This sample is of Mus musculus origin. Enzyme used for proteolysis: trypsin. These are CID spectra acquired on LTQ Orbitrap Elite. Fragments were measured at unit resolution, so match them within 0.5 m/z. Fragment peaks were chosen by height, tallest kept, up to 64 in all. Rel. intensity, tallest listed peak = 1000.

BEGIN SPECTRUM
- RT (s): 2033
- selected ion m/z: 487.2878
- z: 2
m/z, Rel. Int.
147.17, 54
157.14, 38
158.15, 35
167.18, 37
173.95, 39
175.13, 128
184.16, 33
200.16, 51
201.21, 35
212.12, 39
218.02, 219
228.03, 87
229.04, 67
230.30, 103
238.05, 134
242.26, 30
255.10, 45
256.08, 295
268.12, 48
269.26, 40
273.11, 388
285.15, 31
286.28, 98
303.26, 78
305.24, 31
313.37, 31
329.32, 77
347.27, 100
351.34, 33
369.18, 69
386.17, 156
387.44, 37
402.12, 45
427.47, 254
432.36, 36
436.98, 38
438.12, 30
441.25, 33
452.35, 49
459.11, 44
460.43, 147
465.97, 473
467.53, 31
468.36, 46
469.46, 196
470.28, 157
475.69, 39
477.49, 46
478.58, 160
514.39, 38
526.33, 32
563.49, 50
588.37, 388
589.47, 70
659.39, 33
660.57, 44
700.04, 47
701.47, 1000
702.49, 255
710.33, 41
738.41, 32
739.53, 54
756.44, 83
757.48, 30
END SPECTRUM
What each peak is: 147.17 = y1+, 218.02 = y2+, 347.27 = y3+, 460.43 = y4+, 588.37 = y5+, 701.47 = y6+, 273.11 = b2+, 386.17 = b3+, 514.39 = b4+, 756.44 = b6+, 200.16 = y2-H2O+, 255.10 = b2-H2O+, 256.08 = b2-NH3+, 369.18 = b3-NH3+, 738.41 = b6-H2O+, 478.58 = precursor-H2O++, 589.47 = y5+ 13C, 702.49 = y6+ 13C, 757.48 = b6+ 13C
Hits:
  TK(carb)IQLEAK: 80%
  (carb)-TKIQLEAK: 10%
The site of the modification is ambiguous.
Observed mass: 972.561 Da